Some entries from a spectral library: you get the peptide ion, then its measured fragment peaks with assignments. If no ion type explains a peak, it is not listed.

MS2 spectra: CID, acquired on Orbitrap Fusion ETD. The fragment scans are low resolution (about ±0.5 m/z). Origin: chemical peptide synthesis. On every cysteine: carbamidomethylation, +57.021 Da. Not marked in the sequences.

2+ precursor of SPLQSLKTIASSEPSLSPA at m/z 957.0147
720.6 13 b14++
787.4 11 y8
855.5 27 b8
874.5 100 y9
875.5 38 y9 isotope
913.6 16 y18++
947.8 56 precursor-H2O++
1039.5 85 b10
1040.5 30 b10 isotope
1058.6 9 y11
1126.7 33 b11
1287.8 15 y13
1288.7 13 y13 isotope
1325.6 10 b13-NH3
Reliability: near certain